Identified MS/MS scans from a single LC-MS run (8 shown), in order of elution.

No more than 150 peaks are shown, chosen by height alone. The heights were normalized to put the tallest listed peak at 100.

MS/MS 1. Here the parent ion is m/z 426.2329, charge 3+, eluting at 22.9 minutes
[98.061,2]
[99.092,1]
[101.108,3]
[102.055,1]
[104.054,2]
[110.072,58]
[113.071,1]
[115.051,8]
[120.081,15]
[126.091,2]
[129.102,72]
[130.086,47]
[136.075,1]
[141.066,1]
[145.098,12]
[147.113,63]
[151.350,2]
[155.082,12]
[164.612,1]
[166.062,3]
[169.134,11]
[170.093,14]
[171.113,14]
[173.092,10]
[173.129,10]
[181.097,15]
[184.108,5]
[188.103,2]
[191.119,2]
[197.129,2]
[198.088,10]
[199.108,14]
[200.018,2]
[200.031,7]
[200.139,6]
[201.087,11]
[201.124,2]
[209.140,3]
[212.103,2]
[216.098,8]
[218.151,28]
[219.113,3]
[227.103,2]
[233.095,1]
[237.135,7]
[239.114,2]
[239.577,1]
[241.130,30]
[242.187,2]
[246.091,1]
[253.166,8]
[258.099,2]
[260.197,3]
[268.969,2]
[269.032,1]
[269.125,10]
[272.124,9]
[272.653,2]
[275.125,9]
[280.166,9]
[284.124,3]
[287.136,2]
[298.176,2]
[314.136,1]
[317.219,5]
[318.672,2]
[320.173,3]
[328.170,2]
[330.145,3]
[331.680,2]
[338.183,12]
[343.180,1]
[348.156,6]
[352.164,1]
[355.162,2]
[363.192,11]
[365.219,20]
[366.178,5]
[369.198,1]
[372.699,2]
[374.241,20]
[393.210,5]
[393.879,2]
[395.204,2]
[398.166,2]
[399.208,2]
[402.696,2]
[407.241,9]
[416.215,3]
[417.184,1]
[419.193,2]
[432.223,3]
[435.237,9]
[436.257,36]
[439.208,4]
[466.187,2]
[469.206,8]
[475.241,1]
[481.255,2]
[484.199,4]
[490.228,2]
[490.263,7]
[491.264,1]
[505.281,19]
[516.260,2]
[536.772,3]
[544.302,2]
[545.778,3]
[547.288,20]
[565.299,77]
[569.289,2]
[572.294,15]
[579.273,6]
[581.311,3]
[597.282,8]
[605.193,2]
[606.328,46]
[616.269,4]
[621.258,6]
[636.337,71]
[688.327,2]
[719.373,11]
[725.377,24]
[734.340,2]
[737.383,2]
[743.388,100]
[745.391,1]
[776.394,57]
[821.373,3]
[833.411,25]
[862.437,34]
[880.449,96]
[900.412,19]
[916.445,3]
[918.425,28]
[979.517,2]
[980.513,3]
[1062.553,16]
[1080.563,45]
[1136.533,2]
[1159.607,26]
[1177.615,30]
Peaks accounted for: 101.108 is Imm-K; 104.054 is Imm-M; 110.072 is Imm-H; 129.102 is y1-H2O; 130.086 is y1-NH3; 147.113 is y1; 169.134 is a2; 171.113 is GL internal; 173.129 is TV-CO internal; 181.097 is PT-H2O internal; 197.129 is b2; 199.108 is PT internal; 201.124 is TV internal; 209.140 is VH-CO internal; 233.095 is TM internal; 237.135 is VH internal; 239.114 is HT internal; 242.187 is y2-H2O; 246.091 is MGG internal; 260.197 is y2; 275.125 is HH internal; 280.166 is b3-H2O; 298.176 is b3; 317.219 is y3; 320.173 is TVH-H2O internal; 338.183 is TVH internal; 363.192 is y7-H2O++; 374.241 is y4; 393.210 is y11+++; 435.237 is PTVH internal; 475.241 is TVHH internal; 481.255 is y9-H2O++; 490.263 is y9++; 505.281 is y5; 572.294 is PTVHH internal; 606.328 is y6; 725.377 is y7-H2O; 743.388 is y7; 862.437 is y8-H2O; 880.449 is y8; 979.517 is y9; 1062.553 is y10-H2O; 1080.563 is y10; 1159.607 is y11-H2O; 1177.615 is y11
Proposed peptide: VPTVHHTMGGLK
ID confidence: 0.99
Likely co-fragmented peptide: GGTAEAFAK (2+, m/z 426.22): 115.051 is b2; 216.098 is b3; 218.151 is y2; 287.136 is b4; 365.219 is y3; 436.257 is y4; 565.299 is y5; 636.337 is y6; 737.383 is y7

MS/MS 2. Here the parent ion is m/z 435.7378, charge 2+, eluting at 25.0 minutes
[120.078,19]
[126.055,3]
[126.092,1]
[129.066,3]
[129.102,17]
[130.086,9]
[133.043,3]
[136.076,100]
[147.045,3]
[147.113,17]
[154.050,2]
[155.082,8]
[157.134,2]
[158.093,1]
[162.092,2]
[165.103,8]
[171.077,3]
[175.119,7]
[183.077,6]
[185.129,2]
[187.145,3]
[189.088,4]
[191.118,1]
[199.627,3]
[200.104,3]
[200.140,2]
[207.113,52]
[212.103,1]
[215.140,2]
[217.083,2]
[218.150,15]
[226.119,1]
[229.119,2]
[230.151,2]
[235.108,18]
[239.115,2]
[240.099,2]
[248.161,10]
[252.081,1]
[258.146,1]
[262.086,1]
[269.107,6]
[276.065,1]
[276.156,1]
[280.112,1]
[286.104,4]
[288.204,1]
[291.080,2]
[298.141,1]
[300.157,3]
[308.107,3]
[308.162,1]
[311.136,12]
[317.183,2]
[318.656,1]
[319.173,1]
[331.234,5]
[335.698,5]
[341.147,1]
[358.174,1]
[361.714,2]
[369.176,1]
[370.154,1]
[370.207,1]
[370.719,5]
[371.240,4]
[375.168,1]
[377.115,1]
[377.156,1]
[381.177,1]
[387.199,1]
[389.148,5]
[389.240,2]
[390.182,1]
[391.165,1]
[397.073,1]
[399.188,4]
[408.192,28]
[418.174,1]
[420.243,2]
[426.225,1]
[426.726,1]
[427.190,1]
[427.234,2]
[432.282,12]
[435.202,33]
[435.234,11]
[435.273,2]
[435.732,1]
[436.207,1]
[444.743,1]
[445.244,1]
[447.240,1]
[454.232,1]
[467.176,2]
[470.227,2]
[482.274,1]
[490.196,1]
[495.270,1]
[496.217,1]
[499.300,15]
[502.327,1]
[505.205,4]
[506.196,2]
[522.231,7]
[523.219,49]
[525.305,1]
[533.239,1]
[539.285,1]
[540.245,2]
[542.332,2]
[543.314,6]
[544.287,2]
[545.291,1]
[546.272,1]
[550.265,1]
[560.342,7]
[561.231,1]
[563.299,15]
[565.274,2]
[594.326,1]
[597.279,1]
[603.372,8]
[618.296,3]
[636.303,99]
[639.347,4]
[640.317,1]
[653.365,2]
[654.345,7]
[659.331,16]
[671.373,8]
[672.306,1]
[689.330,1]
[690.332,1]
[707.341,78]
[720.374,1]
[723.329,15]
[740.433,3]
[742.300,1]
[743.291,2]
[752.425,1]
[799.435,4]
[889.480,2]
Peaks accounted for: 129.102 is y1-H2O; 130.086 is y1-NH3; 147.113 is y1; 155.082 is a2; 157.134 is IA-CO internal; 183.077 is b2; 185.129 is IA internal; 187.145 is TI-CO internal; 200.104 is AQ internal; 200.140 is y2-H2O; 215.140 is TI internal; 218.150 is y2; 311.136 is b3; 331.234 is y3; 335.698 is y6-H2O++; 358.174 is QQT internal; 432.282 is y4; 522.231 is b5-H2O; 523.219 is b5-NH3; 540.245 is b5; 542.332 is y5-H2O; 543.314 is y5-NH3; 560.342 is y5; 636.303 is b6-NH3; 671.373 is y6-NH3; 707.341 is b7-NH3
Proposed peptide: (pyro)-QAQQTIAK
ID confidence: 0.99

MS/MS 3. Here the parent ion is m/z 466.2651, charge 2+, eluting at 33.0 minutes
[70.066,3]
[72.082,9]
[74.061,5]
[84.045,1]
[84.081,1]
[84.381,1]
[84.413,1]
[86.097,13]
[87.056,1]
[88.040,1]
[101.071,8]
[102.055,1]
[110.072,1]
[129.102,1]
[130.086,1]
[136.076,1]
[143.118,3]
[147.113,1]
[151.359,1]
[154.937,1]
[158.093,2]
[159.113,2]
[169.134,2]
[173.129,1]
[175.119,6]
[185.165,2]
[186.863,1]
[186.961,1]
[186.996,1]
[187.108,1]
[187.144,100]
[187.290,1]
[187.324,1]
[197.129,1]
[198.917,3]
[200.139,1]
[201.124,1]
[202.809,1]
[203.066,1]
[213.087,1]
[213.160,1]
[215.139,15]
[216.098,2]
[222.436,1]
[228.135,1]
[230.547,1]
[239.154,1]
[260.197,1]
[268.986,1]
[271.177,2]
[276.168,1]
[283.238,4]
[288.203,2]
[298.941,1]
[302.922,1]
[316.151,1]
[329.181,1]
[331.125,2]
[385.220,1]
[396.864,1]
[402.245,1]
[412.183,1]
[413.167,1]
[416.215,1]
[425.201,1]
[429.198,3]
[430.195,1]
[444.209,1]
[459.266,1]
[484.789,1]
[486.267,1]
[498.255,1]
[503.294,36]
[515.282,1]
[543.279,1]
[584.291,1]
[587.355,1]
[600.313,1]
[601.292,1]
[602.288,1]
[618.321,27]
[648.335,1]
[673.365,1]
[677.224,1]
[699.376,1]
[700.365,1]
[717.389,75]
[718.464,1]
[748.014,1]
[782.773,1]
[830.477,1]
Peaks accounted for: 72.082 is Imm-V; 74.061 is a1; 86.097 is Imm-L/I; 87.056 is Imm-N; 88.040 is Imm-D; 158.093 is y1-NH3; 175.119 is y1; 185.165 is IV-CO internal; 187.144 is a2; 197.129 is b2-H2O; 200.139 is NI-CO internal; 213.160 is IV internal; 215.139 is b2; 216.098 is TN internal; 228.135 is NI internal; 271.177 is y2-NH3; 288.203 is y2; 316.151 is VDT internal; 329.181 is TNI internal; 331.125 is DTN internal; 385.220 is y3-NH3; 402.245 is y3; 430.195 is VDTN internal; 444.209 is DTNI internal; 486.267 is y4-NH3; 503.294 is y4; 600.313 is y5-H2O; 601.292 is y5-NH3; 618.321 is y5; 699.376 is y6-H2O; 700.365 is y6-NH3; 717.389 is y6; 830.477 is y7
Proposed peptide: TIVDTNIR
ID confidence: 0.99

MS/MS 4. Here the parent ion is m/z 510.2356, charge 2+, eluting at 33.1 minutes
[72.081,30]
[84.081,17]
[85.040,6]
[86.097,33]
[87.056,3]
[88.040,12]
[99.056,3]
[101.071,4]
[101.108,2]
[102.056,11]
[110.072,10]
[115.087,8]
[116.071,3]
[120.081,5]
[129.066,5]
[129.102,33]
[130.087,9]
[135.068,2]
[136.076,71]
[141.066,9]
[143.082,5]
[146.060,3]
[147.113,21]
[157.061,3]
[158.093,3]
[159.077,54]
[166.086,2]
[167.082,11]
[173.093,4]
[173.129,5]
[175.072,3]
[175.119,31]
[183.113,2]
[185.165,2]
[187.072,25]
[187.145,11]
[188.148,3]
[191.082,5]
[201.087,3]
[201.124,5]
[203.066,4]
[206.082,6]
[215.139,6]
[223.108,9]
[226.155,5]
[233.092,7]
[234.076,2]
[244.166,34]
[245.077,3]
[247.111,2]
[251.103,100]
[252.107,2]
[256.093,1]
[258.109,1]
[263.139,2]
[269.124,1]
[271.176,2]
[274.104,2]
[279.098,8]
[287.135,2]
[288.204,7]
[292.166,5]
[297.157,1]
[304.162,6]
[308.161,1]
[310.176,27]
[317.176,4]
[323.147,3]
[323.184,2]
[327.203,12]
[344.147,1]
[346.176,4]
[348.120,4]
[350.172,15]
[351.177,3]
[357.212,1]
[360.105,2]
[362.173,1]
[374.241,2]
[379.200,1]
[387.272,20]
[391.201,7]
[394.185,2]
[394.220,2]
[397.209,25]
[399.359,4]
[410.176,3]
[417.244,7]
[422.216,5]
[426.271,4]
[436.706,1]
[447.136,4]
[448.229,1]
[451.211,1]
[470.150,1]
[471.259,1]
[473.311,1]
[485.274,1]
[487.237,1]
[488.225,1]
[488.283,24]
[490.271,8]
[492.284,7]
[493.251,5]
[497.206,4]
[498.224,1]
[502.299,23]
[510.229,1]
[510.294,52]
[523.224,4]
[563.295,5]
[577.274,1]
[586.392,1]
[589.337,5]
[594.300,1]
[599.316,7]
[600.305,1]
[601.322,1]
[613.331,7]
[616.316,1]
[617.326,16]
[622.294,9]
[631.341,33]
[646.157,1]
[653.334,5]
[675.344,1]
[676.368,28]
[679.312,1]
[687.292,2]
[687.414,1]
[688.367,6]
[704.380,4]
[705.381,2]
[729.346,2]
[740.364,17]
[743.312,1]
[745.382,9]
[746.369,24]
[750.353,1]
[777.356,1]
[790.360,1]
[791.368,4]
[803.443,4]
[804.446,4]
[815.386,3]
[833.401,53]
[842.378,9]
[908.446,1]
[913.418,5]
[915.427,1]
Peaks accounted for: 72.081 is Imm-V; 86.097 is Imm-L/I; 88.040 is a1; 102.056 is Imm-E; 158.093 is y1-NH3; 159.077 is a2; 175.119 is y1; 187.072 is b2; 256.093 is b3-H2O; 271.176 is y2-NH3; 274.104 is b3; 288.204 is y2; 344.147 is EDV internal; 360.105 is DED internal; 387.272 is y3; 447.136 is SDED internal; 485.274 is y4-NH3; 502.299 is y4; 613.331 is y5-H2O; 631.341 is y5; 729.346 is y6-NH3; 746.369 is y6; 815.386 is y7-H2O; 833.401 is y7
Proposed peptide: DASDEDVLR
ID confidence: 0.99
Likely co-fragmented peptide: VGGHAAEYGAEALER (3+, m/z 510.58): 304.162 is y2; 351.177 is b4; 417.244 is y3; 422.216 is b5; 488.283 is y4; 493.251 is b6; 617.326 is y5; 622.294 is b7; 688.367 is y6; 745.382 is y7; 842.378 is b9; 908.446 is y8; 913.418 is b10

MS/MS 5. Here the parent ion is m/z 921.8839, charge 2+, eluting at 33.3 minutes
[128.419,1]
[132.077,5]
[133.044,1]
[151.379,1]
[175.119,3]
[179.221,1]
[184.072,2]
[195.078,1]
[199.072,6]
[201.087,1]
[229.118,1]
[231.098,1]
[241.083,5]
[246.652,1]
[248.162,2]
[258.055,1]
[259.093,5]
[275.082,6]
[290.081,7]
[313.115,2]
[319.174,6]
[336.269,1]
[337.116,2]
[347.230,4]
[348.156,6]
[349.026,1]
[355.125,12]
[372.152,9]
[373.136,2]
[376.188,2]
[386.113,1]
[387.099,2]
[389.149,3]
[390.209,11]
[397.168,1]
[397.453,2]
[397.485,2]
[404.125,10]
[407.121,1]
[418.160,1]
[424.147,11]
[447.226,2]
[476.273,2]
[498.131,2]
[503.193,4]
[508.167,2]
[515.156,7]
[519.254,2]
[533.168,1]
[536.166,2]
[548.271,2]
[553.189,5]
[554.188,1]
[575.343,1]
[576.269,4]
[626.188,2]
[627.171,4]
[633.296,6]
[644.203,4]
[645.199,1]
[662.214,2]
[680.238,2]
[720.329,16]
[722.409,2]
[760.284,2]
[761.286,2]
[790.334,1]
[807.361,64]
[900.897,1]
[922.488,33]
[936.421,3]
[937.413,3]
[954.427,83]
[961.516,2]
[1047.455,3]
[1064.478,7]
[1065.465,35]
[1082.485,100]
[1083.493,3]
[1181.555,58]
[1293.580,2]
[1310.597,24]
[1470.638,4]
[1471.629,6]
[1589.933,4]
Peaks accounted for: 133.044 is Imm-C(cam); 175.119 is y1; 201.087 is EA internal; 229.118 is EV internal; 231.098 is a2; 241.083 is b2-H2O; 259.093 is b2; 275.082 is NC(cam) internal; 290.081 is C(cam)E internal; 319.174 is y3; 355.125 is b3-H2O; 372.152 is NEAG internal; 373.136 is b3; 386.113 is ENC(cam)-H2O internal; 389.149 is C(cam)EV internal; 390.209 is y4; 404.125 is ENC(cam) internal; 418.160 is SSNE internal; 503.193 is NC(cam)EV internal; 515.156 is b4-H2O; 519.254 is y5; 533.168 is b4; 633.296 is y6; 644.203 is b5-H2O; 662.214 is b5; 720.329 is y7; 790.334 is y8-NH3; 807.361 is y8; 936.421 is y9-H2O; 954.427 is y9; 1064.478 is y10-H2O; 1065.465 is y10-NH3; 1082.485 is y10; 1083.493 is y10 isotope; 1181.555 is y11; 1293.580 is y12-NH3; 1310.597 is y12; 1470.638 is y13; 1471.629 is y13 isotope
Proposed peptide: EENC(cam)EVQFSSNEAGSR
ID confidence: 0.99

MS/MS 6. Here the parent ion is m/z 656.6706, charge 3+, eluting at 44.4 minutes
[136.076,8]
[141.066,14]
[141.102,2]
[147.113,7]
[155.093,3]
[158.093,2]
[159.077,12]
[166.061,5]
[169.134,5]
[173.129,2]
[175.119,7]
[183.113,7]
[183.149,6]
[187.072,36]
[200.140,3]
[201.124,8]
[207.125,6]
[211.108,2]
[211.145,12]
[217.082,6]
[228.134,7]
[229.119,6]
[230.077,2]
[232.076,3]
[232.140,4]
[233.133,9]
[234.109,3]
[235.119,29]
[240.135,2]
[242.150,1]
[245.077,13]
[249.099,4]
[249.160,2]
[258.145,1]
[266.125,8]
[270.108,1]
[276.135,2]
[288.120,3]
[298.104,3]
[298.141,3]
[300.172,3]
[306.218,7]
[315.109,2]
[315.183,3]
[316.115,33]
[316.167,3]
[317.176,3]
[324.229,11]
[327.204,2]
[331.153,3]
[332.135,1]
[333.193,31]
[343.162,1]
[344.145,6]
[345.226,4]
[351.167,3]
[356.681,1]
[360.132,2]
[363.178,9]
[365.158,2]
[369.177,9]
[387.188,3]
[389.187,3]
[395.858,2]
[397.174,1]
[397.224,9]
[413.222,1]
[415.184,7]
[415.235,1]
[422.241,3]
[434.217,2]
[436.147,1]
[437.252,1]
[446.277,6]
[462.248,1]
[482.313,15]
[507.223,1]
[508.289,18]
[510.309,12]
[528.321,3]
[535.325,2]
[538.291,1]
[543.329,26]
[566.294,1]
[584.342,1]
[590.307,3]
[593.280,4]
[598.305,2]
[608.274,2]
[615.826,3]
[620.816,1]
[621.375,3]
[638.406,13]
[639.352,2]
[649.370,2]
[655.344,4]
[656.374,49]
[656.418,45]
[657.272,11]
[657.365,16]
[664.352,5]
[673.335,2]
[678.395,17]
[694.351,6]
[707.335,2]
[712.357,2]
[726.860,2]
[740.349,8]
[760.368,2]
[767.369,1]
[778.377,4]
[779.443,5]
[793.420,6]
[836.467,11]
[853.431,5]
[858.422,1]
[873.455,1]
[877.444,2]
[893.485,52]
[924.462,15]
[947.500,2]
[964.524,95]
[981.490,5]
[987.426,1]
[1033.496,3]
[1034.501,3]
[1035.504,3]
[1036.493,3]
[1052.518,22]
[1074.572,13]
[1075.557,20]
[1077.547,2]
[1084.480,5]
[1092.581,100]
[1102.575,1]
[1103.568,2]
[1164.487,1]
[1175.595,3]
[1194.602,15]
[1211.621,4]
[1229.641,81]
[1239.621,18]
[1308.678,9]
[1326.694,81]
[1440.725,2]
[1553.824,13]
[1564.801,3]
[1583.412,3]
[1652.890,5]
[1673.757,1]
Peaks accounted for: 136.076 is Imm-Y; 158.093 is y1-NH3; 159.077 is a2; 175.119 is y1; 187.072 is b2; 200.140 is LN-CO internal; 201.124 is EV-CO internal; 207.125 is PH-CO internal; 211.108 is EV-H2O internal; 217.082 is DE-CO internal; 228.134 is LN internal; 229.119 is EV internal; 232.140 is y2; 235.119 is PH internal; 245.077 is DE internal; 266.125 is HQ internal; 288.120 is a3; 298.104 is b3-H2O; 316.115 is b3; 327.204 is VLN internal; 344.145 is DEV internal; 345.226 is y3; 363.178 is PHQ internal; 387.188 is a4; 397.174 is b4-H2O; 415.184 is b4; 434.217 is PHQA internal; 462.248 is LNPH internal; 508.289 is y4; 621.375 is y5; 678.395 is y6; 712.357 is y14-NH3++; 779.443 is y7; 836.467 is y8; 893.485 is y9; 947.500 is y10-NH3; 964.524 is y10; 1074.572 is y11-H2O; 1075.557 is y11-NH3; 1092.581 is y11; 1211.621 is y12-H2O; 1229.641 is y12; 1308.678 is y13-H2O; 1326.694 is y13; 1440.725 is y14; 1553.824 is y15; 1652.890 is y16
Proposed peptide: ADEVLNPHQAGGTGIYLGR
ID confidence: 0.99

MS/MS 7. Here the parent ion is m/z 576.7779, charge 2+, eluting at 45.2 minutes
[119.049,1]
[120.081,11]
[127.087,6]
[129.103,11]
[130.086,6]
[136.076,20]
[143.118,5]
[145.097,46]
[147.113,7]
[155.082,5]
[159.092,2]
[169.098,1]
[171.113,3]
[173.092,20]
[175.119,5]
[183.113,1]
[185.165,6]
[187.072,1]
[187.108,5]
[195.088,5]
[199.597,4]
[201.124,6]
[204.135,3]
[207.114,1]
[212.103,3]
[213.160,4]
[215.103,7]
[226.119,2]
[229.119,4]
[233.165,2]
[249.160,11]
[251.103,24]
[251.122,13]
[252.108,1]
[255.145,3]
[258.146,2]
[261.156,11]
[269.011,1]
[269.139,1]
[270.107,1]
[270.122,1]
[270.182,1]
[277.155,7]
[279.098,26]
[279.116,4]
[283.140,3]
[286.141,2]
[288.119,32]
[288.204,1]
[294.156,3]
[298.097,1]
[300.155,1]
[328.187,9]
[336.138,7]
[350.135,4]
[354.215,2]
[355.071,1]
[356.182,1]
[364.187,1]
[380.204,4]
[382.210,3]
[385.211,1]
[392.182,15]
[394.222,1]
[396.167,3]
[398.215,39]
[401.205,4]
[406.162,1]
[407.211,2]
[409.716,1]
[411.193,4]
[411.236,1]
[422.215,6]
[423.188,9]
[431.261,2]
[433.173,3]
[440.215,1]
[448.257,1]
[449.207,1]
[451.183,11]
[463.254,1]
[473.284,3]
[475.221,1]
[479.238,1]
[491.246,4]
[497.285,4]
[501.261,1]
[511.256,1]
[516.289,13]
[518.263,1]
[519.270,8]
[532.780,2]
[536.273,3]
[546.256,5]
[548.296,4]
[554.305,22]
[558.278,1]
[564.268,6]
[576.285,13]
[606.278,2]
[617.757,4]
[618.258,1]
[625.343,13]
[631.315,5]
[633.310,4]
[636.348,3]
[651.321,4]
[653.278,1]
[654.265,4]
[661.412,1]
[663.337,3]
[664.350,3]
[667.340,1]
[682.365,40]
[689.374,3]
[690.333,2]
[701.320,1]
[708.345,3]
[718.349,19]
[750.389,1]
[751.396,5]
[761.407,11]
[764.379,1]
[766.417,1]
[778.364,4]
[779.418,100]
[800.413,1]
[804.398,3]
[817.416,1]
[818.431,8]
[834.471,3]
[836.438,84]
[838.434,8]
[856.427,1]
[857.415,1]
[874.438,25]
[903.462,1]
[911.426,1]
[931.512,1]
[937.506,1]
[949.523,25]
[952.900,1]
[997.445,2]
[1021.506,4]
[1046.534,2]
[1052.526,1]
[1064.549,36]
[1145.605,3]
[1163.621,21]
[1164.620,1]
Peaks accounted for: 120.081 is Imm-F; 175.119 is y1; 251.122 is a2; 279.116 is b2; 288.204 is y2; 336.138 is b3; 511.256 is y9++; 631.315 is y5; 701.320 is y6-NH3; 718.349 is y6; 817.416 is y7; 856.427 is y8-H2O; 857.415 is y8-NH3; 874.438 is y8; 1021.506 is y9
Proposed peptide: MFGVSNNDIR
ID confidence: 0.90
Likely co-fragmented peptide: TADYIVDLGPGAGVHGGK (3+, m/z 576.30): 147.113 is y1; 173.092 is b2; 204.135 is y2; 261.156 is y3; 288.119 is b3; 398.215 is y4; 451.183 is b4; 497.285 is y5; 554.305 is y6; 564.268 is b5; 625.343 is y7; 663.337 is b6; 682.365 is y8; 778.364 is b7; 779.418 is y9; 836.438 is y10; 949.523 is y11; 1064.549 is y12; 1163.621 is y13

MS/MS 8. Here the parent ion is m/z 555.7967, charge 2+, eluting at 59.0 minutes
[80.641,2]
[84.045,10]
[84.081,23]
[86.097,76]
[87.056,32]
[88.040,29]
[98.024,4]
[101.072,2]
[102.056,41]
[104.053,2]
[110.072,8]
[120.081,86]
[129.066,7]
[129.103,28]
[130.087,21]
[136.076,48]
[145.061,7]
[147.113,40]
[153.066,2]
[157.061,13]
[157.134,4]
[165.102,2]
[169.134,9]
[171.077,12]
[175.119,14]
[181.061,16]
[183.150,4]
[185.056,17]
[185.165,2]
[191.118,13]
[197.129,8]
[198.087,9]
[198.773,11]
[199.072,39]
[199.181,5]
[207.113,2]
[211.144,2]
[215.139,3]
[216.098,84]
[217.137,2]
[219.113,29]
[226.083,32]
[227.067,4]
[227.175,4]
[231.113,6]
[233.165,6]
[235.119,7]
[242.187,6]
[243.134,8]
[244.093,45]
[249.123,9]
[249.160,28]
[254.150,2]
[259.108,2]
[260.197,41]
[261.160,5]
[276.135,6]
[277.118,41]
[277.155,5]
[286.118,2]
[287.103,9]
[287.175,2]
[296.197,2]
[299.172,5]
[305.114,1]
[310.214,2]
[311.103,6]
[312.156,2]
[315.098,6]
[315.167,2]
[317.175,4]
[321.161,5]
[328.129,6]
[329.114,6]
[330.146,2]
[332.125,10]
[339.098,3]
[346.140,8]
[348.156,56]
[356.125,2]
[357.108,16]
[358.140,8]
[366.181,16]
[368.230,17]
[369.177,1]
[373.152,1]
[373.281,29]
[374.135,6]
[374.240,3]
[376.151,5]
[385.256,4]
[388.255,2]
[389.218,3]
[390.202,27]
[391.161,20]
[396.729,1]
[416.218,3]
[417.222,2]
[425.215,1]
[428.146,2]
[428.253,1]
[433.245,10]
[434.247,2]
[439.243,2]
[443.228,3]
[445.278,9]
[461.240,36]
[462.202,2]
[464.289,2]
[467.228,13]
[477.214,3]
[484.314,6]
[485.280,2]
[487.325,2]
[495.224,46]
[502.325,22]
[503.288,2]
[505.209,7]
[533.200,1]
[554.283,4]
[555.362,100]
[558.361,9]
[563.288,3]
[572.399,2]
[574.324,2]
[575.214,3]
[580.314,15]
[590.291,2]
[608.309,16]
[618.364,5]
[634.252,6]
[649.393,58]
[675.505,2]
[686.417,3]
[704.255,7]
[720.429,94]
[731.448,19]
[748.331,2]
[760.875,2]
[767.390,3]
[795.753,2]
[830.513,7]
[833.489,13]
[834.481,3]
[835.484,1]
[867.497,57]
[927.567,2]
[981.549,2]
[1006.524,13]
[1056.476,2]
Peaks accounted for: 84.045 is Imm-E-H2O; 84.081 is Imm-K-NH3; 86.097 is Imm-L/I; 87.056 is a1; 102.056 is Imm-E; 120.081 is Imm-F; 129.103 is y1-H2O; 130.087 is y1-NH3; 147.113 is y1; 191.118 is FA-CO internal; 199.181 is II-CO internal; 215.139 is EI-CO internal; 216.098 is a2; 219.113 is FA internal; 226.083 is b2-H2O; 227.067 is b2-NH3; 227.175 is II internal; 242.187 is y2-H2O; 243.134 is EI internal; 244.093 is b2; 249.123 is EF-CO internal; 259.108 is EF-H2O internal; 260.197 is y2; 277.118 is EF internal; 330.146 is EFA-H2O internal; 348.156 is EFA internal; 366.181 is FAF internal; 373.152 is b3-H2O; 373.281 is y3; 374.135 is b3-NH3; 390.202 is FEI internal; 391.161 is b3; 461.240 is AFEI internal; 462.202 is b4; 484.314 is y4-H2O; 495.224 is EFAF internal; 502.325 is y4; 503.288 is FEII internal; 649.393 is y5; 720.429 is y6; 867.497 is y7
Proposed peptide: NEFAFEIIK
ID confidence: 0.99
Likely co-fragmented peptide: YLFQIANIK (2+, m/z 555.32): 277.155 is b2; 374.240 is y3; 445.278 is y4; 558.361 is y5; 686.417 is y6; 833.489 is y7

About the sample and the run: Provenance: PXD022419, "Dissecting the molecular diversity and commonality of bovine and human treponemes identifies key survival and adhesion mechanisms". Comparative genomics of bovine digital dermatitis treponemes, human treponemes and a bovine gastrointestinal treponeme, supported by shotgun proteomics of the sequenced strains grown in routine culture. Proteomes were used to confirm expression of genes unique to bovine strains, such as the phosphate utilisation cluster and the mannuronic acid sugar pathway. Sample details: organism: Treponema phagedenis; material: cell pellet. The sample was digested using trypsin. Instrument for these spectra: Q Exactive.